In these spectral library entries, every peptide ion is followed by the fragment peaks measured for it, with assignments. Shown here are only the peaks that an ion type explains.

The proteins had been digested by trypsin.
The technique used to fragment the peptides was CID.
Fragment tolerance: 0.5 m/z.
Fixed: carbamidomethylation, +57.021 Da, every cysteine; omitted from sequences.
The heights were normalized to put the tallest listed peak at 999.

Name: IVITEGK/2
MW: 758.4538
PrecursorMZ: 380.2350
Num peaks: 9
185.11 199 a(2)
204.08 13 y(2)
213.13 217 b(2)
427.22 12 b(4)
434.27 78 y(4)
529.23 15 y(5)-H2O
547.28 999 y(5)
548.20 92 y(5) iso1
646.33 54 y(6)
Confidence: near certain

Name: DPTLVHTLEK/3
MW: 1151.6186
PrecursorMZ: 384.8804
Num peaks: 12
130.09 66 y(1)-NH3
147.20 79 y(1)
185.14 141 a(2)
213.12 237 b(2)
296.22 92 b(3)-H2O
305.33 173 y(5)-H2O++
411.41 74 y(7)-H2O++
420.36 245 y(7)++
461.97 727 y(8)-H2O++
470.92 999 y(8)++
490.23 124 y(4)
519.46 134 y(9)++
Confidence: near certain

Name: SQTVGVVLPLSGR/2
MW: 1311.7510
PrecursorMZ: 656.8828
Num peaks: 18
299.21 145 b(3)-H2O
398.29 218 b(4)-H2O
455.28 82 b(5)-H2O
529.31 944 y(5)
530.35 112 y(5) iso1
572.30 160 b(6)
671.43 82 b(7)
741.50 999 y(7)
742.48 154 y(7) iso1
766.44 237 b(8)-H2O
784.49 252 b(8)
785.49 49 b(8) iso1
840.54 195 y(8)
841.61 51 y(8) iso1
897.56 882 y(9)
898.54 141 y(9) iso1
996.62 201 y(10)
1097.71 167 y(11)
Confidence: near certain

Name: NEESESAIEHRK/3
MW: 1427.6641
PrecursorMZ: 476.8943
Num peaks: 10
216.09 30 a(2)
226.07 42 b(2)-H2O
244.14 59 b(2)
485.41 47 y(8)++
528.90 527 y(9)++
569.29 39 y(4)
570.26 16 y(4) iso1
584.46 235 y(10)-H2O++
593.46 999 y(10)++
658.00 89 y(11)++
Confidence: near certain

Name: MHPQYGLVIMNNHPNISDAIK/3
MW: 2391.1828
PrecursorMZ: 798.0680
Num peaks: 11
269.16 65 b(2)
708.97 175 y(19)+++
857.48 53 y(8)
868.62 30 y(16)++
950.29 75 y(17)++
1031.81 21 b(18)++
1062.79 999 y(19)++
1067.24 21 b(19)++
1267.56 27 b(11)-NH3
1268.71 16 b(11)-NH3 iso1
1353.81 24 y(12)
Confidence: near certain